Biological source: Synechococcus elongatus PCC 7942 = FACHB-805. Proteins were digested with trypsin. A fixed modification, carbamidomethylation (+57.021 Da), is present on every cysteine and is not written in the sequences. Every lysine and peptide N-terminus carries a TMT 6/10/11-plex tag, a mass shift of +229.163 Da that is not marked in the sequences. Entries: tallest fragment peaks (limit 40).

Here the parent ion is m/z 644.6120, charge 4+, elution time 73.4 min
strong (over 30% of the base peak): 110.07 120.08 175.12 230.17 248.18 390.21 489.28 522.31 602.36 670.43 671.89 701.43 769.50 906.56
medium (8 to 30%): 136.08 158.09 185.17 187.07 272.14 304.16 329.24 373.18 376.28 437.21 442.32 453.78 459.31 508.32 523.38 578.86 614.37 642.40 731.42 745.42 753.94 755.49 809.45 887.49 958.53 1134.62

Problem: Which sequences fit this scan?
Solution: {"VILDVHHIADFQAGEVLVTNR": "99%"}

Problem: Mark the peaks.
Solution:
b10++	671.89
imm H	110.07
y5	602.36
y4	489.28
imm F	120.08
y1	175.12
b4	670.43
whole tag	230.17
b7++	522.31
b6	906.56
y3	390.21
b5	769.50
y6	701.43
b8++	578.86
b9++	614.37
y8	887.49
b6++	453.78
b12++	809.45
int(AD)	187.07
b11++	745.42
y9	958.53
y2-NH3	272.14
b1	329.24
int(HIAD)	437.21
y3-NH3	373.18
b2	442.32
y1-NH3	158.09